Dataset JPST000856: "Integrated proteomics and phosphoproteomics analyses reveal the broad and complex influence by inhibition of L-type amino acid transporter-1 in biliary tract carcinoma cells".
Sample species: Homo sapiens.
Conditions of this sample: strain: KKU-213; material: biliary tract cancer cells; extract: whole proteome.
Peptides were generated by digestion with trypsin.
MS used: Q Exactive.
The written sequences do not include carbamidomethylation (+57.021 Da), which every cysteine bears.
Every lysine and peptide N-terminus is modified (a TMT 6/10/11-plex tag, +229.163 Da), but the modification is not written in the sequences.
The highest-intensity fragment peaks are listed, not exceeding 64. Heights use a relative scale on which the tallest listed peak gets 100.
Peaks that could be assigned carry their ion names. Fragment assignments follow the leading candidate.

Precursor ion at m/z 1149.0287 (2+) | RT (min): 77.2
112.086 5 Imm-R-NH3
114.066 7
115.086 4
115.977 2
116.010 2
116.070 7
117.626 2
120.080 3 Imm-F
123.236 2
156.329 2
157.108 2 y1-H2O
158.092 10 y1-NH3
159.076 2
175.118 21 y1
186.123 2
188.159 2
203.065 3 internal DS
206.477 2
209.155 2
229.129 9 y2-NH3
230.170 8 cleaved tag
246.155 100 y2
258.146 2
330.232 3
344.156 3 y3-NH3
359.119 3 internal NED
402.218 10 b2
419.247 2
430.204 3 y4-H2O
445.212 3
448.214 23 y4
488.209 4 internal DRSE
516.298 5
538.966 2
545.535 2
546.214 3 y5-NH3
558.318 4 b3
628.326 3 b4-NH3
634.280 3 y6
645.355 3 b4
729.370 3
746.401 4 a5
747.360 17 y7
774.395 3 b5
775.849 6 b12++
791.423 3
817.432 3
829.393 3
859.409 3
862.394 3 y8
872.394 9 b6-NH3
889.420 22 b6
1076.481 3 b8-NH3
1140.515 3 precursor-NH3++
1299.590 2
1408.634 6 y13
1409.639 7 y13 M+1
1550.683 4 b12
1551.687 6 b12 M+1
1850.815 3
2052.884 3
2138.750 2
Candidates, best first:
1. GDRSEDFGVNEDLADSDAR: 99%
Molecular formula: C90[13C]4H146N27[15N]O39; Theoretical neutral mass: 2296.0407 Da; Intensity explained: 79%; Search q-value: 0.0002; From protein: Annexin A1 (ANXA1, P04083); Residues: 186-204; Taxon: Homo sapiens; Neutral mass: 2296.043 Da; Order not fixed by the main ion series: G1-D2, F7-E11, A14-D15, S16-D17